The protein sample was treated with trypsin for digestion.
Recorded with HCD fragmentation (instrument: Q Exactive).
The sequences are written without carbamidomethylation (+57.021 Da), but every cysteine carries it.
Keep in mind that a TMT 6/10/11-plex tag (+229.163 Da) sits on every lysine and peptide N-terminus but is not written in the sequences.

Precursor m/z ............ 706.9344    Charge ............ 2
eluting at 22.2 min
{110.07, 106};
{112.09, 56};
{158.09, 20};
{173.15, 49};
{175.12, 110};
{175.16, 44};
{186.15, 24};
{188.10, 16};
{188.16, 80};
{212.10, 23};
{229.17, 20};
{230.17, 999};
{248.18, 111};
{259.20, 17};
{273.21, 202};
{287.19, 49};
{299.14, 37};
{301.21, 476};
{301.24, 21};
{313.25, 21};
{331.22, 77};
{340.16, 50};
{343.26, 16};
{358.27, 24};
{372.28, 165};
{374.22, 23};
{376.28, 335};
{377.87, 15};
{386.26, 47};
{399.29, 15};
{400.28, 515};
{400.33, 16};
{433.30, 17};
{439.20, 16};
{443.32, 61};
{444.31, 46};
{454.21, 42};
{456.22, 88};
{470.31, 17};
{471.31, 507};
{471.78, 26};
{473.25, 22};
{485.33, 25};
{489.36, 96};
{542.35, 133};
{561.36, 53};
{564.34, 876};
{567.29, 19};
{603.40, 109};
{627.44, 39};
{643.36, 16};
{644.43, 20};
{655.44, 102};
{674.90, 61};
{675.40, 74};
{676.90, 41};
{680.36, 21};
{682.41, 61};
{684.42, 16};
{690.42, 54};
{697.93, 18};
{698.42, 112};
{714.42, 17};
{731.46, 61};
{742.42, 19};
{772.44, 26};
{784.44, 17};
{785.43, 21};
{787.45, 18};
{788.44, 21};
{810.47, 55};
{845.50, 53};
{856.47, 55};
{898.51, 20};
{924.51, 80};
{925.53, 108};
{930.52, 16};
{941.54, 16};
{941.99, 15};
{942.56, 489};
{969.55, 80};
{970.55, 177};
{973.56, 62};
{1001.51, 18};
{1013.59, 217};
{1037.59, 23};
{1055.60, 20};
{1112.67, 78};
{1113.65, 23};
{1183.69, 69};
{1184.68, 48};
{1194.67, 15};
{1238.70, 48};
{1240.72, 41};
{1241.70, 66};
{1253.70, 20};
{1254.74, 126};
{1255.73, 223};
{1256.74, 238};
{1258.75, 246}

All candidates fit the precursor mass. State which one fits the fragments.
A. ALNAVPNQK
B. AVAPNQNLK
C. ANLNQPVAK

B (AVAPNQNLK).

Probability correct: 99%
Assigned peaks: 230.17: cleaved tag, 400.28: b(2), 471.31: b(3), 942.56: y(6), 301.21: b(1), 376.28: y(1), 1013.59: y(7), 273.21: a(1), 372.28: a(2), 698.42: parent-NH3^2+, 603.40: y(3), 925.53: y(6)-NH3, 489.36: y(2), 924.51: b(7), 1112.67: y(8), 682.41: b(5), 731.46: y(4), 443.32: a(3), 810.47: b(6), 845.50: y(5), 340.16: internal PNQ, 454.21: internal PNQN, 471.78: y(6)^2+, 358.27: y(1)-H2O, 212.10: internal PN, 1037.59: b(8), 567.29: internal PNQNL, 697.93: parent-H2O^2+